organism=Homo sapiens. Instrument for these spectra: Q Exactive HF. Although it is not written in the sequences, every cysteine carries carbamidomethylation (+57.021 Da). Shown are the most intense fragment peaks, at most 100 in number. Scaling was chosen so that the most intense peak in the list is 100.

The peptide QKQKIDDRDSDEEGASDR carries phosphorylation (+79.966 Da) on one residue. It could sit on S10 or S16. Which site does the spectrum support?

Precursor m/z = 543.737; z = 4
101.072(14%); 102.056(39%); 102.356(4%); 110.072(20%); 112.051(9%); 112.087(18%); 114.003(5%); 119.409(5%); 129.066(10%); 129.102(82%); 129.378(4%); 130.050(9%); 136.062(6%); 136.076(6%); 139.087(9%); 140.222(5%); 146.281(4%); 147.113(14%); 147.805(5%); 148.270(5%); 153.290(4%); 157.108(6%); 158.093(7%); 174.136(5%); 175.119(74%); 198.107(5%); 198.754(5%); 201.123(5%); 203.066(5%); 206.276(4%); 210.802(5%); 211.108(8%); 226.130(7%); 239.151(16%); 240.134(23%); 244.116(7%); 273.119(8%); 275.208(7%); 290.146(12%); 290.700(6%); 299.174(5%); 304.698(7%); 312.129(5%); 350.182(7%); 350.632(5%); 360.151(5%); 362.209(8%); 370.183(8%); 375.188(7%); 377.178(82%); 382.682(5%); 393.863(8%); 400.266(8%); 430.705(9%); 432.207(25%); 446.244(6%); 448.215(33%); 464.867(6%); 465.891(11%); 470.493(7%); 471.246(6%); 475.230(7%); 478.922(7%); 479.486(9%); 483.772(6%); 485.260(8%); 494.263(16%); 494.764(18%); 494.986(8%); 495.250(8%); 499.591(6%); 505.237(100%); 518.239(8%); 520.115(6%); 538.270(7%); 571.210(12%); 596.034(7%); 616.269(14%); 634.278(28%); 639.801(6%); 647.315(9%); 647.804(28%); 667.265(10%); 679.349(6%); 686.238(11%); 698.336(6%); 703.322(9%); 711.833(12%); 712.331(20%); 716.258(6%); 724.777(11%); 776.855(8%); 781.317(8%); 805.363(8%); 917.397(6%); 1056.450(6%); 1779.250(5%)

The peptide is QKQKIDDRDS(+79.97)DEEGASDR, with the modification on S10. The observation of y3 at 377.178, y4 at 448.215 and y5 at 505.237 is consistent with S10 and inconsistent with S16.

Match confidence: 0.99
Labelled peaks:
a1 101.072
immonium E 102.056
immonium R-NH3 112.087
int. GA 129.066
y1-H2O 157.108
y1-NH3 158.093
y1 175.119
int. SD 203.066
b2-H2O 239.151
b2-NH3 240.134
y5-H2O++ 244.116
y2-NH3 273.119
y2 290.146
b5-H2O++ 304.698
y3-NH3 360.151
b6-H2O++ 362.209
y3 377.178
y4 448.215
y5 505.237
y6-H2O 616.269
y6 634.278
y12-H3PO4++ 667.265
y12++ 716.258
y13-H3PO4++ 724.777
y14-H3PO4++ 781.317